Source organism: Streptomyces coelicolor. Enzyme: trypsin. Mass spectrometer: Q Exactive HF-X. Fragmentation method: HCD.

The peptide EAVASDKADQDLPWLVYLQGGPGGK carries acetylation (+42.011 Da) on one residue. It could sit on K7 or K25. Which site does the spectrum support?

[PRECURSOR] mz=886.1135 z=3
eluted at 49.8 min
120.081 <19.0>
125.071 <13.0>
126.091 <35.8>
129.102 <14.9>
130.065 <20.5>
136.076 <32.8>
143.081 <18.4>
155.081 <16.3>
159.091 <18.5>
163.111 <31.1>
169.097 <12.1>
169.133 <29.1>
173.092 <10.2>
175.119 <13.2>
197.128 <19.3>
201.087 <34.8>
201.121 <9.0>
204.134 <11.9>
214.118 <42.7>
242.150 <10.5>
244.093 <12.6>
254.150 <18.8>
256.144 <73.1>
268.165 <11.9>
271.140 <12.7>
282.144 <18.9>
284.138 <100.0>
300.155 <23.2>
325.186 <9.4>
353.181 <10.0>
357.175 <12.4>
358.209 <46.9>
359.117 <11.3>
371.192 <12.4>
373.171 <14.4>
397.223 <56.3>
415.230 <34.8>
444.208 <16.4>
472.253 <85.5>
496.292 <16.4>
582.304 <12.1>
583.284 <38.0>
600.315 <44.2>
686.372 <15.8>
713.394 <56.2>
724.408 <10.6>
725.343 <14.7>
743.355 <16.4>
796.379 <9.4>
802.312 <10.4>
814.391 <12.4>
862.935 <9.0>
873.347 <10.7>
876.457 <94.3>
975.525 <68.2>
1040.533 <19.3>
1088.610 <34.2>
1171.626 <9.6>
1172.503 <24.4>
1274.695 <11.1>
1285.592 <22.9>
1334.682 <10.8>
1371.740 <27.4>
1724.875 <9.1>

With the modification on K7 there is a fit to y6 at 472.253, y8 at 713.394 and y10 at 975.525; with it on K25 there is not. The modification is assigned to K7: EAVASDK(+42.01)ADQDLPWLVYLQGGPGGK.

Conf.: 99%
Assigned peaks: 126.091 -> Imm-K(ac)-NH3; 129.102 -> y1-H2O; 136.076 -> Imm-Y; 155.081 -> int. GP; 159.091 -> Imm-W; 173.092 -> a2; 201.087 -> b2; 204.134 -> y2; 242.150 -> int. K(+42.01)A; 244.093 -> int. DQ; 256.144 -> int. PW-CO; 282.144 -> b3-H2O; 284.138 -> int. PW; 300.155 -> b3; 353.181 -> b4-H2O; 357.175 -> int. DK(+42.01)A; 358.209 -> y4; 359.117 -> int. DQD; 371.192 -> b4; 373.171 -> int. SDK(+42.01); 397.223 -> int. LPW; 415.230 -> y5; 444.208 -> int. ASDK(+42.01); 472.253 -> y6; 496.292 -> int. PWLV; 583.284 -> y7-NH3; 600.315 -> y7; 686.372 -> y13++; 713.394 -> y8; 725.343 -> b7-H2O; 743.355 -> b7; 796.379 -> b8-H2O; 814.391 -> b8; 876.457 -> y9; 975.525 -> y10; 1088.610 -> y11; 1172.503 -> b11; 1274.695 -> y12; 1285.592 -> b12; 1371.740 -> y13